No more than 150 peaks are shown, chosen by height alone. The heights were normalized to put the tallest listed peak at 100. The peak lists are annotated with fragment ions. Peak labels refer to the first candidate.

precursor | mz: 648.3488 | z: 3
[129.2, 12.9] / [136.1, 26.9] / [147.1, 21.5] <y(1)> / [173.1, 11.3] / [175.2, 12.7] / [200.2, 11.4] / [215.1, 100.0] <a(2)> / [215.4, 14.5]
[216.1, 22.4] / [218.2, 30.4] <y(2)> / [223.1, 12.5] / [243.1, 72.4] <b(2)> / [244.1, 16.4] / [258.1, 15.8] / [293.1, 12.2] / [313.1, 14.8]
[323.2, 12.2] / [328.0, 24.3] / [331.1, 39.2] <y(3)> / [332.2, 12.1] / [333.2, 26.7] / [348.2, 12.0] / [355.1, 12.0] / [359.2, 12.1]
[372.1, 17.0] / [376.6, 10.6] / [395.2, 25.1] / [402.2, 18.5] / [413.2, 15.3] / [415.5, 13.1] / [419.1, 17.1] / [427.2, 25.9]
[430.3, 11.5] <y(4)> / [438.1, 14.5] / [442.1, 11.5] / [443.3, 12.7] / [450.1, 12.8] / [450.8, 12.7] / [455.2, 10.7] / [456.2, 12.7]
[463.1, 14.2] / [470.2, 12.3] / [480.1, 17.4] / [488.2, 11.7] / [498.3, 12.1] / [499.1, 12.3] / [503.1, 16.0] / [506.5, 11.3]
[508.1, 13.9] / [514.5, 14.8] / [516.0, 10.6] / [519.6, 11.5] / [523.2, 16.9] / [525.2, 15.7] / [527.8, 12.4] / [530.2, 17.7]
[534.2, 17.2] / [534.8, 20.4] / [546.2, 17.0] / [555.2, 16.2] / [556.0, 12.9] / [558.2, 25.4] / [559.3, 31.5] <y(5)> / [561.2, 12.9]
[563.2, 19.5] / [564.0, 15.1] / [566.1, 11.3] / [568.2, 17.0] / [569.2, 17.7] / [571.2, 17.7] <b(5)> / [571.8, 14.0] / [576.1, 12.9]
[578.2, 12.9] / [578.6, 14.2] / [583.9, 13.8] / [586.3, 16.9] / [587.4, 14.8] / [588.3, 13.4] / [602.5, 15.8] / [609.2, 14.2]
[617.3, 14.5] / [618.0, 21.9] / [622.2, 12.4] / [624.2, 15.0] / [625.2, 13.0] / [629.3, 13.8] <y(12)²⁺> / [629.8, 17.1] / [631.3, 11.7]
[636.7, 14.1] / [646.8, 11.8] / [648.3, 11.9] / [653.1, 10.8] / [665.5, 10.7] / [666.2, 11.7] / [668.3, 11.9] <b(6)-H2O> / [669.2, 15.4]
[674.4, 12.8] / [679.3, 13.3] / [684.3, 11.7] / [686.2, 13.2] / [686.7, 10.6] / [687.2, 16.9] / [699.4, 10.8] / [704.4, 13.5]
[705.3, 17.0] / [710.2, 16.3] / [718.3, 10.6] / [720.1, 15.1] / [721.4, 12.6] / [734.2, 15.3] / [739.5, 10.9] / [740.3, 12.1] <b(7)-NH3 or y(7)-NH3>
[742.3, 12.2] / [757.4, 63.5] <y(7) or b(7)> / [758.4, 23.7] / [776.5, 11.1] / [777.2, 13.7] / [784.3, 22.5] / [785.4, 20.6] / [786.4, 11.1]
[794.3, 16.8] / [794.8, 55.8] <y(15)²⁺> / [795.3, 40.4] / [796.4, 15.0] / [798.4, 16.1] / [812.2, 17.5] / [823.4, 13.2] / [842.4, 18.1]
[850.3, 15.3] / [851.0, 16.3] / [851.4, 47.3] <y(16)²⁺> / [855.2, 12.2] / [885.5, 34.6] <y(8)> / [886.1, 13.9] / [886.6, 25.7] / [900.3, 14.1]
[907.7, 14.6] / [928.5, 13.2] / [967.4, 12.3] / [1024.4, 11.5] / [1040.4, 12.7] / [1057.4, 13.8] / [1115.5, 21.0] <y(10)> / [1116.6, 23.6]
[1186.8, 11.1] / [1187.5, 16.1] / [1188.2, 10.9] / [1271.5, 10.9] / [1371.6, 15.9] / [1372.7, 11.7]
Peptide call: LEITNDAATEKPTEVIAK
Reliability: confident, 99%
Modified residues: none; Calculated monoisotopic mass: 1942.0259 Da; Error: -0.7 ppm; Share of listed intensity explained: 23%; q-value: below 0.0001; Order not fixed by the main ion series: L1-E2, T4-N5, T9-E10, K11-T13

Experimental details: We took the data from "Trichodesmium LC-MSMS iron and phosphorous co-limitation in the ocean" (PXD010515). The specimen is from Trichodesmium erythraeum IMS101. The digestion used trypsin. The experiment used Orbitrap Fusion as its mass spectrometer. Expect fragment mass errors of up to 0.5 m/z.